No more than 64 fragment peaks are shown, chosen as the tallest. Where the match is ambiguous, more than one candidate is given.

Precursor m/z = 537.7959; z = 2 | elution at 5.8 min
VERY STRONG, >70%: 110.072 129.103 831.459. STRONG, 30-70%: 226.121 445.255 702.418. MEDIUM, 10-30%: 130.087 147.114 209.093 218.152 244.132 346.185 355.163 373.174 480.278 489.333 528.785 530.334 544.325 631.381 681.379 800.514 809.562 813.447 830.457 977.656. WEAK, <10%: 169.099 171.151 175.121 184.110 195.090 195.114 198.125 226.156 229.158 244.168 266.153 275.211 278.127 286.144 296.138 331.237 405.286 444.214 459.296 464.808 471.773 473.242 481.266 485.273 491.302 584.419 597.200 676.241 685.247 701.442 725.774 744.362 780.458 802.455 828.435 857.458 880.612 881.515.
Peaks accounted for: y1 +K 147.114; y2 +A 218.152; y3 +L 331.237; y4 +Q 459.296; y5 +A 530.334; y6 +T 631.381; y7 +A 702.418; y8 +E 831.459; y9(2+) +K 480.278; b2 +DK 244.132; b3 +E 373.174; b4 +A 444.214; b7 +TAQ 744.362; y1-H2O 129.103; y1-NH3 130.087; y8-H2O 813.447; y9-NH3(2+) 471.773; b2-H2O 226.121; b3-H2O 355.163; p-H2O(2+) 528.785
Peptide call: DKEATAQLAK, firm
PTMs: none | Elemental formula: C45H79N13O17 | Explained intensity: 51% | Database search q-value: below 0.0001 | Source protein: HD/PDEase domain protein (DEACI_1275, A0A8S0VYY6) | Location: 208-217 | Species: Acididesulfobacillus acetoxydans | Precursor neutral mass: 1073.577 Da

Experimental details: Sample from Acididesulfobacillus acetoxydans. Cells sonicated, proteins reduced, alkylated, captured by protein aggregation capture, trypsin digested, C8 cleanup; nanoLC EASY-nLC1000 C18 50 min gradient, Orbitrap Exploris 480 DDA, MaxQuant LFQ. Recorded for this sample: strain: DSM 29876; material: cells; medium: anoxic basal medium with glycerol and yeast extract; time: mid-exponential phase; treatment: nitrate as electron acceptor (20 mM nitrate). Enzyme used for proteolysis: trypsin. Recorded with HCD fragmentation (instrument: Orbitrap Exploris 480).